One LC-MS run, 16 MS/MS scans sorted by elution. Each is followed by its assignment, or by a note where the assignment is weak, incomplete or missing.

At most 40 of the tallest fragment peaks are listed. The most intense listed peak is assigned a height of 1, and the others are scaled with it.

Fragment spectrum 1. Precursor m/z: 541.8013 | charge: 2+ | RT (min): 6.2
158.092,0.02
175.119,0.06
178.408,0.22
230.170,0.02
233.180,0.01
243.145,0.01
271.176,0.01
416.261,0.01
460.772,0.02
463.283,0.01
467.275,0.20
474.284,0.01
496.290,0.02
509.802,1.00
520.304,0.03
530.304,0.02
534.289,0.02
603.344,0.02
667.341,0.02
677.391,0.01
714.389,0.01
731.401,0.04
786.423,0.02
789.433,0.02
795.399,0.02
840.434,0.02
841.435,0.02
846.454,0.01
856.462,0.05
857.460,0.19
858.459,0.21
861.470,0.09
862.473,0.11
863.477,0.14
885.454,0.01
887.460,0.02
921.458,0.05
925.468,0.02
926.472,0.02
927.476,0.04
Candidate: [+304.2071]-GTGM[+15.9949]QIR 90%
Precursor error: +0.5 ppm
Explained intensity: 43%
Bonds covered: 5 of 6
Peak identities: 175.12 y1 | 416.26 y3 | 463.28 b2 | 520.30 b3 | 667.34 b4 | 795.40 b5 | 158.09 y1-NH3 | 271.18 y2-NH3 | 603.34 b4-CH4SO | 731.40 b5-CH4SO | 509.80 prec-CH4SO++

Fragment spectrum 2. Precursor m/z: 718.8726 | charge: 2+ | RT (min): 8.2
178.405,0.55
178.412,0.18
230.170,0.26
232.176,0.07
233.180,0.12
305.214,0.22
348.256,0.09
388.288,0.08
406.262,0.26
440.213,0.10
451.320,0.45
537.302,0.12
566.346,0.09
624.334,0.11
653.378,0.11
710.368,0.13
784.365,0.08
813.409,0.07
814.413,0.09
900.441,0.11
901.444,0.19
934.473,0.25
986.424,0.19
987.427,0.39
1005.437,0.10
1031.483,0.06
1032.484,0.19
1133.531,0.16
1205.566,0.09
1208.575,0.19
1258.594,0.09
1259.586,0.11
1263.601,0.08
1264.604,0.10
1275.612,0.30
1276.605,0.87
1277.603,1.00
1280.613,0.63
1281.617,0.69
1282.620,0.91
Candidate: [+304.2071]-TMSC[+57.0215]SDK[+304.2071] 99%
Precursor error: +0.7 ppm
Explained intensity: 19%
Bonds covered: 6 of 6
Peak identities: 451.32 y1 | 566.35 y2 | 653.38 y3 | 813.41 y4 | 900.44 y5 | 1031.48 y6 | 406.26 b1 | 537.30 b2 | 624.33 b3 | 784.37 b4 | 986.42 b6 | 305.21 intact tag

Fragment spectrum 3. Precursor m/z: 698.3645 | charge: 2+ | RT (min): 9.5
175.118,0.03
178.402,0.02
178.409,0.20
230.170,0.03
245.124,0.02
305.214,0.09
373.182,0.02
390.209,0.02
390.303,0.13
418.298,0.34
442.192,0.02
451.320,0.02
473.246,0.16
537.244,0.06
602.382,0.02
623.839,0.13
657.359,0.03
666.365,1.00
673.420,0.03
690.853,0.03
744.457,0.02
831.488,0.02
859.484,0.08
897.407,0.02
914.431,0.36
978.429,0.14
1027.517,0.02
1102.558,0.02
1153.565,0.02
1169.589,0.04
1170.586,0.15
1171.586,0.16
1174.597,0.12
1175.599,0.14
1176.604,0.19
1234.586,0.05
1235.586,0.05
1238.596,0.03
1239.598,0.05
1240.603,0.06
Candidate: [+304.2071]-LPSAADM[+15.9949]QSR 99%
Precursor error: -0.3 ppm
Explained intensity: 62%
Bonds covered: 7 of 9
Peak identities: 175.12 y1 | 390.21 y3 | 537.24 y4 | 978.43 y9 | 418.30 b1 | 602.38 b3 | 673.42 b4 | 744.46 b5 | 859.48 b6 | 245.12 y2-NH3 | 373.18 y3-NH3 | 473.25 y4-CH4SO | 914.43 y9-CH4SO | 390.30 a1 | 831.49 a6 | 666.37 prec-CH4SO++ | 442.19 int(PSAAD) | 305.21 intact tag

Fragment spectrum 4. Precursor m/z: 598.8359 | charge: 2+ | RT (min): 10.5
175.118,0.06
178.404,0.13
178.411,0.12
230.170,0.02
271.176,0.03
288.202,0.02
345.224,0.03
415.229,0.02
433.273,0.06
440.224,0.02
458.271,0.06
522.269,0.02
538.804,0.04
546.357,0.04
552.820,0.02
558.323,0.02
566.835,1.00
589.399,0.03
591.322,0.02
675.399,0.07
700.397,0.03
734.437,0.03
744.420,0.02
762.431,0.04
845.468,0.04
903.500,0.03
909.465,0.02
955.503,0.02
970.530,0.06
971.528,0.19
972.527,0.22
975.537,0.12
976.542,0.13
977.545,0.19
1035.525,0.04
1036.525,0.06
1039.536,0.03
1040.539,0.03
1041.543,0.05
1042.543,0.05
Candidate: [+304.2071]-QLESM[+15.9949]IR 90%
Precursor error: +1.4 ppm
Explained intensity: 47%
Bonds covered: 6 of 6
Peak identities: 175.12 y1 | 288.20 y2 | 522.27 y4 | 433.27 b1 | 546.36 b2 | 675.40 b3 | 762.43 b4 | 909.47 b5 | 271.18 y2-NH3 | 458.27 y4-CH4SO | 700.40 y6-CH4SO | 744.42 b4-H2O | 845.47 b5-CH4SO | 734.44 a4 | 566.84 prec-CH4SO++

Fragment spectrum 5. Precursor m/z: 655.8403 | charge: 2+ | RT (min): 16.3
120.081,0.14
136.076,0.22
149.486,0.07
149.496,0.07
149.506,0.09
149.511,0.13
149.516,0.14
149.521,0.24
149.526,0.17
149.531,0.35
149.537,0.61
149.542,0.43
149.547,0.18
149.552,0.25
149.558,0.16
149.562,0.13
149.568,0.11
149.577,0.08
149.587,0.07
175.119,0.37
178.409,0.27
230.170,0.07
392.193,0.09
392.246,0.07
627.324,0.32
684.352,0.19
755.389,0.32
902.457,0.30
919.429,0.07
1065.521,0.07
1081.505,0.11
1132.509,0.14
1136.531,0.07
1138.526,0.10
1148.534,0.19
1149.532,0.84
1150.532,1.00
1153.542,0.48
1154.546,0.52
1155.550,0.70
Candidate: [+304.2071]-SYEAFYAR 99%
Precursor error: +2.5 ppm
Explained intensity: 22%
Bonds covered: 6 of 7
Peak identities: 175.12 y1 | 627.32 y5 | 919.43 y7 | 392.25 b1 | 684.35 b3 | 755.39 b4 | 902.46 b5 | 1065.52 b6 | 392.19 y3-NH3 | 120.08 immonium F | 136.08 immonium Y

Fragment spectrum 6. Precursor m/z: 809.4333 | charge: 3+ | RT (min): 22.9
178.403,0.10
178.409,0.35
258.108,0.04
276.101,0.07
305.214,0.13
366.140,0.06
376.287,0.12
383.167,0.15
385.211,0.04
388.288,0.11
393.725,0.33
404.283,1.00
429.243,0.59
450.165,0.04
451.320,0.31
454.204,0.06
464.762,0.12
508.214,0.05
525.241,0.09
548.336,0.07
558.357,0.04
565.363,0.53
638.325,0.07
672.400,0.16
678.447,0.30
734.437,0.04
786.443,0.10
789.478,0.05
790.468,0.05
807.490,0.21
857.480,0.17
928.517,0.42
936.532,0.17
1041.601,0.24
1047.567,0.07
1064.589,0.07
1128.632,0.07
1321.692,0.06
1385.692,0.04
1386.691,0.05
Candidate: [+304.2071]-VPGNNAAISSM[+15.9949]QEELNK[+304.2071] 99%
Precursor error: +0.5 ppm
Explained intensity: 72%
Bonds covered: 14 of 16
Peak identities: 451.32 y1 | 565.36 y2 | 678.45 y3 | 807.49 y4 | 936.53 y5 | 1064.59 y6 | 1385.69 y9 | 404.28 b1 | 558.36 b3 | 672.40 b4 | 786.44 b5 | 857.48 b6 | 928.52 b7 | 1041.60 b8 | 1128.63 b9 | 548.34 y2-NH3 | 789.48 y4-H2O | 790.47 y4-NH3 | 1047.57 y6-NH3 | 1321.69 y9-CH4SO | 376.29 a1 | 258.11 int(QE) | 276.10 int(M[+15.9949]Q) | 383.17 int(PGNN) | 450.17 int(SSM[+15.9949]Q) | 454.20 int(PGNNA) | 525.24 int(PGNNAA) | 305.21 intact tag | 1386.69 y9 13C

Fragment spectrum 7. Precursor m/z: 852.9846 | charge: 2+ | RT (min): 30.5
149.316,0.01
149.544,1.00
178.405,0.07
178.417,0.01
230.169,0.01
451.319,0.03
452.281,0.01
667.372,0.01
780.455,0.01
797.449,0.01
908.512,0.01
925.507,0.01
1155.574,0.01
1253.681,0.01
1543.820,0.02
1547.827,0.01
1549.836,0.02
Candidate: [+304.2071]-FGASIQC[+57.0215]SVK[+304.2071] 90%
Precursor error: +1.2 ppm
Explained intensity: 9%
Bonds covered: 6 of 9
Peak identities: 451.32 y1 | 797.45 y4 | 925.51 y5 | 1253.68 y9 | 452.28 b1 | 667.37 b4 | 780.46 b5 | 908.51 b6 | 1155.57 b8

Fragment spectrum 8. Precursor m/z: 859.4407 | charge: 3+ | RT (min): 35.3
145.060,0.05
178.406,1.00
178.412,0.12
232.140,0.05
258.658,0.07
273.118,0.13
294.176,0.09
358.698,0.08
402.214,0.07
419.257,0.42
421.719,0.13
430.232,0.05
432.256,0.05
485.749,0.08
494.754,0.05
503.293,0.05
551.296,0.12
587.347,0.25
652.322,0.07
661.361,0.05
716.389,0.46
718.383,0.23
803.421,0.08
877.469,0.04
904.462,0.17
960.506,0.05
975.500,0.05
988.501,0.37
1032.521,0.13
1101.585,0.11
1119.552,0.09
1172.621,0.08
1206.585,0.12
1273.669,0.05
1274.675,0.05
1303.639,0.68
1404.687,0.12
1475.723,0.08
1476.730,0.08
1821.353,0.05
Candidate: [+304.2071]-NPAESGQLATPSSGAWGSAASLGR 99%
Precursor error: +2.0 ppm
Explained intensity: 68%
Bonds covered: 18 of 23
Peak identities: 232.14 y2 | 432.26 y4 | 503.29 y5 | 661.36 y7 | 718.38 y8 | 904.46 y9 | 975.50 y10 | 1032.52 y11 | 1119.55 y12 | 1206.59 y13 | 1303.64 y14 | 652.32 y14++ | 1404.69 y15 | 1475.72 y16 | 419.26 b1 | 587.35 b3 | 716.39 b4 | 803.42 b5 | 988.50 b7 | 1101.59 b8 | 1172.62 b9 | 1273.67 b10 | 960.51 a7 | 145.06 int(SG) | 273.12 int(SGQ) | 1274.68 b10 13C | 1476.73 y16 13C

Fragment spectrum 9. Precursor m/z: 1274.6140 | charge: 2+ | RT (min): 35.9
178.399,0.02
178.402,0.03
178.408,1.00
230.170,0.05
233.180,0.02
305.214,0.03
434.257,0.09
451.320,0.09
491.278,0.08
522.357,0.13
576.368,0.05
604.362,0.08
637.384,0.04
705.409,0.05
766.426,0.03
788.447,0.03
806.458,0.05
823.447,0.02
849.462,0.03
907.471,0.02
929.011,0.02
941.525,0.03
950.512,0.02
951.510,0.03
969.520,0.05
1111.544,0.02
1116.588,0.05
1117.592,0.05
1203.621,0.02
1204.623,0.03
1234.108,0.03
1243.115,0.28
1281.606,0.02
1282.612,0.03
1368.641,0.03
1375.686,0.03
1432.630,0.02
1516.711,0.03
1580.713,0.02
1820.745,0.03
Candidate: [+304.2071]-EGITTYFSGNC[+57.0215]TM[+15.9949]EDAK[+304.2071] 99%
Precursor error: +0.6 ppm
Explained intensity: 42%
Bonds covered: 12 of 16
Peak identities: 451.32 y1 | 522.36 y2 | 637.38 y3 | 766.43 y4 | 1432.63 y10 | 434.26 b1 | 491.28 b2 | 604.36 b3 | 705.41 b4 | 806.46 b5 | 969.52 b6 | 1116.59 b7 | 1203.62 b8 | 849.46 y5-CH4SO | 950.51 y6-CH4SO | 1281.61 y9-CH4SO | 1368.64 y10-CH4SO | 788.45 b5-H2O | 951.51 b6-H2O | 1516.71 b11-H2O | 576.37 a3 | 941.53 a6 | 305.21 intact tag | 1117.59 b7 13C | 1282.61 y9-CH4SO 13C

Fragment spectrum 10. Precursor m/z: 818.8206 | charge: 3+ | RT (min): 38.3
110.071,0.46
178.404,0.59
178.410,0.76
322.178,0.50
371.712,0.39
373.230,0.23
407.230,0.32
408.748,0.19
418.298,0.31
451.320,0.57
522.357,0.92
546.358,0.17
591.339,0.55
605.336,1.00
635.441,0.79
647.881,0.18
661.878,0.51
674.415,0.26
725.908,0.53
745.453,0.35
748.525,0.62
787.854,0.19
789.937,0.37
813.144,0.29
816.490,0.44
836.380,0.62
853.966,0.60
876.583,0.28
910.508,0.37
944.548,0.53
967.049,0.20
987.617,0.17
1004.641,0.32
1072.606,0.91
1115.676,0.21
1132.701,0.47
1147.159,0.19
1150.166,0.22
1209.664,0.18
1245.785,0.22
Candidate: [+304.2071]-LQQAAQQHIQQQLLAK[+304.2071] 99%
Precursor error: +1.5 ppm
Explained intensity: 71%
Bonds covered: 15 of 15
Peak identities: 451.32 y1 | 522.36 y2 | 635.44 y3 | 748.53 y4 | 876.58 y5 | 1004.64 y6 | 1132.70 y7 | 1245.79 y8 | 418.30 b1 | 546.36 b2 | 674.42 b3 | 745.45 b4 | 816.49 b5 | 944.55 b6 | 1072.61 b7 | 1209.66 b8 | 605.34 b8++ | 661.88 b9++ | 725.91 b10++ | 789.94 b11++ | 853.97 b12++ | 910.51 b13++ | 967.05 b14++ | 987.62 y6-NH3 | 1115.68 y7-NH3 | 813.14 prec-NH3+++ | 110.07 immonium H

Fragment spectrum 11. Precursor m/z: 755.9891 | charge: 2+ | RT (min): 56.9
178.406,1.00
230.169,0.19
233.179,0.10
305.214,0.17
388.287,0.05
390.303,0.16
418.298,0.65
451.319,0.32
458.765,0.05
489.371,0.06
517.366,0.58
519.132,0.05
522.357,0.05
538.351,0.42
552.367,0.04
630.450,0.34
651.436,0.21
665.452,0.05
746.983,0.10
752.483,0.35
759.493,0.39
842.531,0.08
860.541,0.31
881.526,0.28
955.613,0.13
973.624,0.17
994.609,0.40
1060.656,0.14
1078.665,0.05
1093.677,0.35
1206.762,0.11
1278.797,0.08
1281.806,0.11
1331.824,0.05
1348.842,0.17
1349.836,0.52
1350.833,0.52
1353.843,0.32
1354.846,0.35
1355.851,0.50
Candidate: [+304.2071]-LVLETLSK[+304.2071] 99%
Precursor error: +0.6 ppm
Explained intensity: 56%
Bonds covered: 7 of 7
Peak identities: 451.32 y1 | 538.35 y2 | 651.44 y3 | 752.48 y4 | 881.53 y5 | 994.61 y6 | 1093.68 y7 | 418.30 b1 | 517.37 b2 | 630.45 b3 | 759.49 b4 | 860.54 b5 | 973.62 b6 | 1060.66 b7 | 842.53 b5-H2O | 955.61 b6-H2O | 390.30 a1 | 489.37 a2 | 746.98 prec-H2O++ | 305.21 intact tag

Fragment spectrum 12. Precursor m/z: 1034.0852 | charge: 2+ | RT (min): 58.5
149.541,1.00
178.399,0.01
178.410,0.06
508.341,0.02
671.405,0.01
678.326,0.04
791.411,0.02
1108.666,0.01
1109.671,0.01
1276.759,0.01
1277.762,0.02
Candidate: [+304.2071]-EEDIPAPLNLYGK[+304.2071] 90%
Precursor error: +0.7 ppm
Explained intensity: 10%
Bonds covered: 5 of 12
Peak identities: 508.34 y2 | 671.41 y3 | 1108.67 y7 | 1276.76 y9 | 678.33 b3 | 791.41 b4 | 1109.67 y7 13C

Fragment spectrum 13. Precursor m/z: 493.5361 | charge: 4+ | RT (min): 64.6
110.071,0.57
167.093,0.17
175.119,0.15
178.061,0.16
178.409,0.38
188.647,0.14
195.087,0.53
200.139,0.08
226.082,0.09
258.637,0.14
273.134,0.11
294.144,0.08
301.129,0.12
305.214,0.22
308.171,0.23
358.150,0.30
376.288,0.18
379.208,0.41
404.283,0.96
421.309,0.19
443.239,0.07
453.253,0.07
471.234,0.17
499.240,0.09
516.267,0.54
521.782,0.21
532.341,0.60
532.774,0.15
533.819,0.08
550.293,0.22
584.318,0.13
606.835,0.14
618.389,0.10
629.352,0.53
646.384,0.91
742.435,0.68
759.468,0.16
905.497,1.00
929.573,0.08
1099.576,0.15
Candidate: [+304.2071]-VQNLLGHYLIHGFR 99%
Precursor error: -1.1 ppm
Explained intensity: 87%
Bonds covered: 12 of 13
Peak identities: 175.12 y1 | 379.21 y3 | 516.27 y4 | 258.64 y4++ | 629.35 y5 | 742.44 y6 | 905.50 y7 | 453.25 y7++ | 521.78 y8++ | 1099.58 y9 | 550.29 y9++ | 606.84 y10++ | 404.28 b1 | 532.34 b2 | 646.38 b3 | 759.47 b4 | 929.57 b6 | 533.82 b7++ | 499.24 y4-NH3 | 376.29 a1 | 618.39 a3 | 167.09 int(GH-CO) | 195.09 int(GH) | 273.13 int(HY-CO) | 301.13 int(HY) | 308.17 int(LGH) | 358.15 int(GHY) | 471.23 int(LGHY) | 110.07 immonium H | 305.21 intact tag

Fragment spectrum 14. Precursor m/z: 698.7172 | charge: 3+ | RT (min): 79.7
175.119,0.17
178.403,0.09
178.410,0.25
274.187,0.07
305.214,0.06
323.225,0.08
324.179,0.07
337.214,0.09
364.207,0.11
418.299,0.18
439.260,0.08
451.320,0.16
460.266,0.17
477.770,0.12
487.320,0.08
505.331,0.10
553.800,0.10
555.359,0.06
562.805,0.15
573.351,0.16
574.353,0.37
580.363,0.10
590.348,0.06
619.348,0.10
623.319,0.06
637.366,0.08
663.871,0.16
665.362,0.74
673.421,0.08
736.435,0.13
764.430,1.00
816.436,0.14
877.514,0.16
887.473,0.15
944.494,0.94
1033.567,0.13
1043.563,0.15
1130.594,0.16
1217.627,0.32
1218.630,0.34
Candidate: [+304.2071]-LSC[+57.0215]VISSVGANEIWVR 99%
Precursor error: +1.6 ppm
Explained intensity: 70%
Bonds covered: 14 of 15
Peak identities: 175.12 y1 | 274.19 y2 | 460.27 y3 | 573.35 y4 | 816.44 y6 | 887.47 y7 | 944.49 y8 | 1043.56 y9 | 1130.59 y10 | 1217.63 y11 | 418.30 b1 | 505.33 b2 | 665.36 b3 | 764.43 b4 | 877.51 b5 | 487.32 b2-H2O | 1033.57 b7-H2O | 637.37 a3 | 736.44 a4 | 305.21 intact tag | 1218.63 y11 13C

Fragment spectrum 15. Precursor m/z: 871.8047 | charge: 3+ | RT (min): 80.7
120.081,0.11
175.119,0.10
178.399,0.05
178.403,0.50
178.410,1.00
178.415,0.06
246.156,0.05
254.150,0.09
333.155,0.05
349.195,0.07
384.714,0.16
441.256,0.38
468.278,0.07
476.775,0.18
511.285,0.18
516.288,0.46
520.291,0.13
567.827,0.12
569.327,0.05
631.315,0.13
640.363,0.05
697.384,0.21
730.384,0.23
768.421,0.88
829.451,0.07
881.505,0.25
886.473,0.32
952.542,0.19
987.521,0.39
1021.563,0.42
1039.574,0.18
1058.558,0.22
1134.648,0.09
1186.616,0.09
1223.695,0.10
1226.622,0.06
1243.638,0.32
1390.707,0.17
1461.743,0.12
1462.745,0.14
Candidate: [+304.2071]-YTAGAIASIAFGQATGVVDGNVAR 99%
Precursor error: +1.5 ppm
Explained intensity: 70%
Bonds covered: 21 of 23
Peak identities: 175.12 y1 | 246.16 y2 | 516.29 y5 | 631.32 y6 | 730.38 y7 | 829.45 y8 | 886.47 y9 | 987.52 y10 | 1058.56 y11 | 1186.62 y12 | 1243.64 y13 | 1390.71 y14 | 1461.74 y15 | 468.28 b1 | 569.33 b2 | 640.36 b3 | 697.38 b4 | 768.42 b5 | 881.51 b6 | 952.54 b7 | 1039.57 b8 | 1223.70 b10 | 441.26 y4-H2O | 1226.62 y13-NH3 | 1021.56 b8-H2O | 1134.65 b9-H2O | 333.16 int(FGQ) | 120.08 immonium F | 1462.75 y15 13C

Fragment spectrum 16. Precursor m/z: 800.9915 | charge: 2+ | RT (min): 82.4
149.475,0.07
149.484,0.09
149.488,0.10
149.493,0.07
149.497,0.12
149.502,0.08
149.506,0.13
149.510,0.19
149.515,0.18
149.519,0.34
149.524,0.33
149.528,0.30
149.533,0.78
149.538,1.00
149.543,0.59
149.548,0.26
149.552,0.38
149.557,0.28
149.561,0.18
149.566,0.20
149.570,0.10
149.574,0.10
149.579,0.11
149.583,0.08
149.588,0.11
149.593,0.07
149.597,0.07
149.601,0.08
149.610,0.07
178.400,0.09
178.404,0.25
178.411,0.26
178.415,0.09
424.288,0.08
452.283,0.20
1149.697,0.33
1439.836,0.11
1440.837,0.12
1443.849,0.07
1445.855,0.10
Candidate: [+304.2071]-FPPQAELLLLR 60%
Peak identities: 1149.70 y10 | 452.28 b1 | 424.29 a1

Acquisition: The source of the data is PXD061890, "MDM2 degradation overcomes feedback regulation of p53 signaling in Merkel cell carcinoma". Taxonomy: Homo sapiens. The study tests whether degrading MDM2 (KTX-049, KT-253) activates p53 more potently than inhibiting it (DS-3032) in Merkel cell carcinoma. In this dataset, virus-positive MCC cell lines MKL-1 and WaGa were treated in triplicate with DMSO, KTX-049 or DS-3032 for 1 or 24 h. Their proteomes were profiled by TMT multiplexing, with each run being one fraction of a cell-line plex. Cleaved with trypsin. Spectra were acquired by HCD fragmentation; the instrument was Orbitrap Fusion Lumos.